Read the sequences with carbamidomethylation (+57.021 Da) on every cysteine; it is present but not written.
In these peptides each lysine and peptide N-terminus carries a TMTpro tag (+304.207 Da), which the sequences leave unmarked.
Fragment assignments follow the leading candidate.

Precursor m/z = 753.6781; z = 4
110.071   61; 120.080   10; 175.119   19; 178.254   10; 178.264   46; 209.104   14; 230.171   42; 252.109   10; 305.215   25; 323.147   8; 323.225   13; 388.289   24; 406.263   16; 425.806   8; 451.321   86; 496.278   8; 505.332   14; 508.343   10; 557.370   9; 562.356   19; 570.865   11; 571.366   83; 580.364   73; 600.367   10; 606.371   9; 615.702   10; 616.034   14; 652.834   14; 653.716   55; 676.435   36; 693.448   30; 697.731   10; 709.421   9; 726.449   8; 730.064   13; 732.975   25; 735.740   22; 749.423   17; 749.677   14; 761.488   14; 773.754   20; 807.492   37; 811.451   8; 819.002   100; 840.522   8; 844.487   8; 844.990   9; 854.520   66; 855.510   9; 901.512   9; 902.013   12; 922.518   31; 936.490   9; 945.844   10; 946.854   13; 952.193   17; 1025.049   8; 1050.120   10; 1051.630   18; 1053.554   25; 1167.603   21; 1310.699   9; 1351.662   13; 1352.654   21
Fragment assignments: 110.071 Imm-H; 120.080 Imm-F; 209.104 internal AH; 252.109 internal HN; 305.215 tag ion; 323.147 internal AHN; 406.263 b1; 451.321 y1; 496.278 internal PLLGD; 505.332 b2; 562.356 b3; 571.366 b5 2+; 580.364 y2; 615.702 b12 3+; 616.034 b12 3+ iso1; 652.834 y8 2+; 653.716 b13 3+; 676.435 b7 2+; 693.448 y3; 709.421 b4; 732.975 b8 2+; 735.740 b15 3+; 749.423 precursor-NH3 4+; 749.677 precursor-NH3 4+ iso1; 761.488 b9 2+; 773.754 b16 3+; 807.492 y4; 811.451 b17 3+; 819.002 b10 2+; 854.520 b11 2+; 922.518 y5; 1053.554 y6; 1167.603 y7
Possible identities: {"TVGFKPLLGDAHNMDNLEK": 0.99}
PTMs: only the fixed ones
Explained intensity: 70%
Bond coverage: 17 of 18
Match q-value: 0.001
Protein match: Tripartite motif-containing protein 54 (Trim54, Q9ERP3)
Neutral mass: 3010.683 Da
Specificity: one end was not made by the enzyme

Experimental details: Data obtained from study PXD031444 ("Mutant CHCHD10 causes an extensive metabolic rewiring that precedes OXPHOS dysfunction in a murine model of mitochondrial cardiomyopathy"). The biological source of the sample is Mus musculus. Sample conditions: material: heart. Protease used: trypsin. MS/MS on Orbitrap Fusion Lumos, fragmentation by HCD.